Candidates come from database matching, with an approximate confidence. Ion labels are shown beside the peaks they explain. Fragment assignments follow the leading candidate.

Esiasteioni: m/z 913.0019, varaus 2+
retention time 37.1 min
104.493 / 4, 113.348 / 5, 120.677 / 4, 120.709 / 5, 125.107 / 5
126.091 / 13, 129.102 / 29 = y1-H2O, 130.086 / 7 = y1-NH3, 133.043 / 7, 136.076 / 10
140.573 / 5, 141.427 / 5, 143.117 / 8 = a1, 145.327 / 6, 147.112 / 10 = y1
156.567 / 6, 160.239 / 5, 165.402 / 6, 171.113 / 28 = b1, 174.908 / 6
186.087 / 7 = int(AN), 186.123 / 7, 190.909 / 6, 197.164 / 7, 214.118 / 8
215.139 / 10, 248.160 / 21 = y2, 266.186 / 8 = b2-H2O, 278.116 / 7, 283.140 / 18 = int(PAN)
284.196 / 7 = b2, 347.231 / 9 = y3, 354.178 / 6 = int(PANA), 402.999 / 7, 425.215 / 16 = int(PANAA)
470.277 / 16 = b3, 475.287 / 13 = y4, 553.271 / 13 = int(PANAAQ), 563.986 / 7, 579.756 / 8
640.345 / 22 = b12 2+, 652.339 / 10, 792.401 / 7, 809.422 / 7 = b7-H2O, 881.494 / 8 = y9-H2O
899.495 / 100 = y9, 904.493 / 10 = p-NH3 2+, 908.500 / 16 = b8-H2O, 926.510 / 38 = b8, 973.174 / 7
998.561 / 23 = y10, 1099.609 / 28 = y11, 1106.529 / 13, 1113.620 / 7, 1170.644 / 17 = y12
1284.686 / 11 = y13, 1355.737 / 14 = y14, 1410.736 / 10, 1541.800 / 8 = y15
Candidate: (ac)-KLWANATVPANAAQVTK - probable, 90%
Modified residues: acetylation on the N-terminus; Chemical formula: C82H133N23O24; Monoisotopic mass: 1823.9894 Da; Intensity explained: 71%; Bond coverage: 13 of 16; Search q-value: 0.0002; Residues the ladder does not order: P9-A12

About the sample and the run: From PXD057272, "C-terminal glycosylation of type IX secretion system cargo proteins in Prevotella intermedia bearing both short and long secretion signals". Organism of origin: Prevotella intermedia ATCC 25611 = DSM 20706. Protein cleavage by trypsin. Instrument used: Orbitrap Fusion Lumos.